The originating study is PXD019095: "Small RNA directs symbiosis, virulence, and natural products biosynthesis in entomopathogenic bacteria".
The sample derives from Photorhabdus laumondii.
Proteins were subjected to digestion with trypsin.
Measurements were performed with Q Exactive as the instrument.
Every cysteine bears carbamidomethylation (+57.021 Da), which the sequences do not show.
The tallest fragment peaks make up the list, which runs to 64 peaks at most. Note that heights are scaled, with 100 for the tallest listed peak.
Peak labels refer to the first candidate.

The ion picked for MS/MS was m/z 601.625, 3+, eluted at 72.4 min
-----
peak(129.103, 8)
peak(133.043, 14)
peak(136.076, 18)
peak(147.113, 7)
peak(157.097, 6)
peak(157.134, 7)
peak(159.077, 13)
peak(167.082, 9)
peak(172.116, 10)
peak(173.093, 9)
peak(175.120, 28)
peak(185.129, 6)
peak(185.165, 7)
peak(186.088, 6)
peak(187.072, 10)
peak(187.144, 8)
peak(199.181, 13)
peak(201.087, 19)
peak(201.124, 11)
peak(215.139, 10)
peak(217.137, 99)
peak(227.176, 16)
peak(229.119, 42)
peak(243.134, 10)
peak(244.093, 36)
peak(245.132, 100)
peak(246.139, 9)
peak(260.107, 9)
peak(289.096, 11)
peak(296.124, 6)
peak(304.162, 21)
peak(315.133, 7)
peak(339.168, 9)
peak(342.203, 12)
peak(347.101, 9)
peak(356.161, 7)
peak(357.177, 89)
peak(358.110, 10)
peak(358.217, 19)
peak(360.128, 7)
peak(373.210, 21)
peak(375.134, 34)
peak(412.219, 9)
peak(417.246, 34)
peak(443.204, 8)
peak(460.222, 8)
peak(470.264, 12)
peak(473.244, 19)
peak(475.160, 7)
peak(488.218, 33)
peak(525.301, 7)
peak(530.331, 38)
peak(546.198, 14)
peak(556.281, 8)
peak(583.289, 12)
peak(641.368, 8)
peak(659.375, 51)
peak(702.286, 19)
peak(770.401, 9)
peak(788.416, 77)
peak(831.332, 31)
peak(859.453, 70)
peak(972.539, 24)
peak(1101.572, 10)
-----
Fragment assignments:
imm(C(cam)): 133.043
a2: 159.077
y1: 175.120
b2: 187.072
y2: 304.162
internal-VEL: 342.203
b3: 347.101
internal-AGVE: 357.177
internal-ACQ: 360.128
y3: 417.246
b4: 475.160
y4: 530.331
b5: 546.198
y5-18: 641.368
y5: 659.375
b7: 702.286
y6-18: 770.401
y6: 788.416
b8: 831.332
y7: 859.453
y8: 972.539
y9: 1101.572
Possible peptides:
1. DACQAGVELAEELLER (99%)
Formula: C74H123N21O29S | Calculated mass: 1801.8516 Da | Explained intensity: 45% | Backbone bonds with an ion: 13 of 15 | Source protein: Porphobilinogen deaminase (hemC, Q7MYN1) | Protein positions: 282-297 | Protein's organism: Photorhabdus laumondii | Residues whose order the peaks leave open: D1-A2, G6-V7